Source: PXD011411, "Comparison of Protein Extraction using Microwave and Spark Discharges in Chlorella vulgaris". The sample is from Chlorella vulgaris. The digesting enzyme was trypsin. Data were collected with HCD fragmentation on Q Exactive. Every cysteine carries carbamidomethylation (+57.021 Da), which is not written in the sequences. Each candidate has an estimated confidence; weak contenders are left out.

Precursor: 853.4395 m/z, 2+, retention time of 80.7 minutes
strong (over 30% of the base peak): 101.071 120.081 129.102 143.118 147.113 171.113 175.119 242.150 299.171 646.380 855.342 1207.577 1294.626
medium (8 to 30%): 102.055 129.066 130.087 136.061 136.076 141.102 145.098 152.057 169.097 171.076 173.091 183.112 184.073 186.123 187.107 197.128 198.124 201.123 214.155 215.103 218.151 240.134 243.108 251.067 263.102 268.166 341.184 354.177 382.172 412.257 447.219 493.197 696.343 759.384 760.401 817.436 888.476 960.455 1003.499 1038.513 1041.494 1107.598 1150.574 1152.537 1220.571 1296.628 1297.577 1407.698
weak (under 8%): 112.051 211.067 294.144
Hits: {"AVQLSGFDAGNPTSTIK": 0.99}
Formula: C74H120N20O26
Share of listed intensity explained: 67%
Bonds covered: 10 of 16
From protein: Enoyl reductase (ER) domain-containing protein (D9Q98_005342, A0A9D4TLQ5)
Organism: Chlorella vulgaris
Marked peaks:
- 101.071: immonium Q
- 120.081: immonium F
- 129.066: int. AG
- 129.102: y(1)-18
- 130.087: y(1)-17
- 143.118: a(2)
- 147.113: y(1)
- 171.113: b(2)
- 183.112: int. LS-18
- 201.123: int. LS
- 214.155: int. QL-28
- 242.150: int. QL
- 243.108: int. AGN
- 263.102: int. FD
- 299.171: b(3)
- 412.257: b(4)
- 646.380: y(6)
- 759.384: y(15)-18^2
- 817.436: y(8)
- 888.476: y(9)
- 1003.499: y(10)
- 1150.574: y(11)
- 1207.577: y(12)
- 1294.626: y(13)
- 1407.698: y(14)